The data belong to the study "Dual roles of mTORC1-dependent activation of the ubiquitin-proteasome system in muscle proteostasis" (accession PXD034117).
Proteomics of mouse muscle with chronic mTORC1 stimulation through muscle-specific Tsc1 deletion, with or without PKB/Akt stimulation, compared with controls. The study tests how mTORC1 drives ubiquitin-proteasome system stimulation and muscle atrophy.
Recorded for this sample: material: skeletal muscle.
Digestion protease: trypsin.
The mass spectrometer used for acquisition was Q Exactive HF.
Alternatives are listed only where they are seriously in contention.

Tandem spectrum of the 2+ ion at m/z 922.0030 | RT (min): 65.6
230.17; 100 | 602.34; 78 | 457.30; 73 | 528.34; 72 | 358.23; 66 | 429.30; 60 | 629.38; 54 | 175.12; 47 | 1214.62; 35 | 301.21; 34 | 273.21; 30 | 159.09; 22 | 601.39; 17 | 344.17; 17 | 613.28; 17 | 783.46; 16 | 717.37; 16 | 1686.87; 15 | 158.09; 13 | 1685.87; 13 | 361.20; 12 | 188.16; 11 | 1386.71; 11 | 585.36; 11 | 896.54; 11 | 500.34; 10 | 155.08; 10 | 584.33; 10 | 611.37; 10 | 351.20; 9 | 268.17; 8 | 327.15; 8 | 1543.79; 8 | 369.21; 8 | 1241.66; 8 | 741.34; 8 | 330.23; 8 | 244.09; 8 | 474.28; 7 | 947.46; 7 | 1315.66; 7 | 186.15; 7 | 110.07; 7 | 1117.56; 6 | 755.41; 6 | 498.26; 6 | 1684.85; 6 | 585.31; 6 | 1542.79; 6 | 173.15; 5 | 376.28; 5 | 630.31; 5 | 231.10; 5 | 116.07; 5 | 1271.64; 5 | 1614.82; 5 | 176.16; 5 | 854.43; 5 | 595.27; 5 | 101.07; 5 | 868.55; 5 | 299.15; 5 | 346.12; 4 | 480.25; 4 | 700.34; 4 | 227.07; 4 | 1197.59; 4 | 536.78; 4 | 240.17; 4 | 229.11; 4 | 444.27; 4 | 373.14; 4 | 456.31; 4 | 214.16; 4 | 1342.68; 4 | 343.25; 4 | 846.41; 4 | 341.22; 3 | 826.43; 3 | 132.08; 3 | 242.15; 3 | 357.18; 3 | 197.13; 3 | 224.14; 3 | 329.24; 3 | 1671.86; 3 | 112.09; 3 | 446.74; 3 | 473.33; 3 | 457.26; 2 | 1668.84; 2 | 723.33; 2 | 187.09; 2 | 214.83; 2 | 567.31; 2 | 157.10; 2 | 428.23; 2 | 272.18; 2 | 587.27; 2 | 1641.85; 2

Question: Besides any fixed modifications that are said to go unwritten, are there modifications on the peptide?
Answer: Affirmative: a TMT 6/10/11-plex tag on the N-terminus.

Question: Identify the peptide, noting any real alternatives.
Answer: (tmt)-AGVATPGLTEDQLWR [very strong]

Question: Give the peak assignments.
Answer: tag ion 230.17, y4 602.34, b3 457.30, b4 528.34, b2 358.23, a3 429.30, b5 629.38, y1 175.12, y10 1214.62, b1 301.21, a1 273.21, imm(W) 159.09, a5 601.39, y2-NH3 344.17, internal-PGLTED 613.28, b7 783.46, y5 717.37, y1-NH3 158.09, y2 361.20, y12 1386.71, b8 896.54, a4 500.34, internal-PG 155.08, y4-H2O 584.33, b5-H2O 611.37, internal-PGL 268.17, y14 isotope 1543.79, internal-VATP 369.21, b11 1241.66, a2 330.23, internal-DQ 244.09, y3 474.28, y7 947.46, y11 1315.66, y9 1117.56, internal-PGLTE 498.26, y4-NH3 585.31, y14 1542.79, internal-TE 231.10, imm(Q) 101.07, a8 868.55, internal-TED 346.12, y5-NH3 700.34, y10-NH3 1197.59, internal-EDQ 373.14, internal-QL-CO 214.16, y6 846.41, internal-QL 242.15, internal-DQL 357.18, imm(R-NH3) 112.09, y3-NH3 457.26, internal-GV 157.10, internal-QLW 428.23

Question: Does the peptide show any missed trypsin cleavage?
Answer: No missed cleavages.

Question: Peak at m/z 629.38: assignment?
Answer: The ion b5 accounts for m/z 629.38: the first 5 residues (AGVAT), charge 1+.

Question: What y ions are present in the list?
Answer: y1, y2, y3, y4, y5, y6, y7, y9, y10, y11, y12 and y14.